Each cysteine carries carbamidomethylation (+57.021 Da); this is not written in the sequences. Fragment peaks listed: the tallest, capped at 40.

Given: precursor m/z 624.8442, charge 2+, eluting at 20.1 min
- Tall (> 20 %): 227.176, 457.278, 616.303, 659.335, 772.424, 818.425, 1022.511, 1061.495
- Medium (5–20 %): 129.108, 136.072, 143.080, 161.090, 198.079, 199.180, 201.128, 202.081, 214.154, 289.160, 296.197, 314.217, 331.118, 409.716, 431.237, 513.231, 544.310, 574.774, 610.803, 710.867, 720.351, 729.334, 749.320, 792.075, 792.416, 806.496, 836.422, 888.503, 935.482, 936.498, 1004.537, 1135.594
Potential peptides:
1. LLSYLDSPNVK - 0.99
Mods: none
Calculated monoisotopic mass: 1247.6762 Da
Backbone bonds with an ion: 7 of 10
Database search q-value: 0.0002
Observed mass: 1247.674 Da
Ions assigned: {"y(4)": 457.278, "y(5)": 544.310, "y(6)": 659.335, "y(7)": 772.424, "y(8)": 935.482, "y(9)": 1022.511, "y(10)": 1135.594, "b(2)": 227.176, "b(7)": 792.416, "b(3)-H2O": 296.197, "a(2)": 199.180}

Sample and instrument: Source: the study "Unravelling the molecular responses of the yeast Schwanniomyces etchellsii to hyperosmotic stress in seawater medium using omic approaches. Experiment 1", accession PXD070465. Experimental condition: organism: Schwanniomyces etchellsii; strain: CECT 11406; material: yeast cells. Enzymatic digestion was performed using trypsin. Analysis was carried out on TripleTOF 6600+.